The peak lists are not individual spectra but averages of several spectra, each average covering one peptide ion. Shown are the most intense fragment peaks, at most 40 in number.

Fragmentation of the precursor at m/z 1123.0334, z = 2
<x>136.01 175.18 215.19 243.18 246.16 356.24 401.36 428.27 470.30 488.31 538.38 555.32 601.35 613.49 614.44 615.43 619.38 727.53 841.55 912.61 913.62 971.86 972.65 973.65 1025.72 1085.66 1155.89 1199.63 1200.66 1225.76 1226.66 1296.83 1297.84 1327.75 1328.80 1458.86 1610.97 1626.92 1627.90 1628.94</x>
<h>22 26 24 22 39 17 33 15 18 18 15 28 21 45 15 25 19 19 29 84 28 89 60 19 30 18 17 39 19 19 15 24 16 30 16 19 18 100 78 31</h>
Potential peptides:
- EIMNMPAMQNLMNNPDLIR (secure)
Modifications: none | Formula: C93H157N27O29S4 | Explained intensity: 51% | Cleavages seen: 12 of 18 | Residues the ladder does not order: E1-I2, M3-N4, P6-A7, L11-M12, P15-D16
Fragment matches: 175.18 = y1 | 215.19 = a2 | 243.18 = b2 | 356.24 = b3-H2O | 401.36 = y3 | 470.30 = b4-H2O | 488.31 = b4 | 601.35 = b5-H2O | 613.49 = y5 | 614.44 = y5 iso1 | 619.38 = b5 | 727.53 = y6 | 841.55 = y7 | 1085.66 = y9 | 1199.63 = y10 | 1200.66 = y10 iso1 | 1327.75 = y11 | 1328.80 = y11 iso1 | 1458.86 = y12 | 1626.92 = y14 | 1627.90 = y14 iso1

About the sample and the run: Sampled organism(s): Zea mays. For these spectra the fragmentation method was HCD. Expect fragment mass errors of up to 0.5 m/z.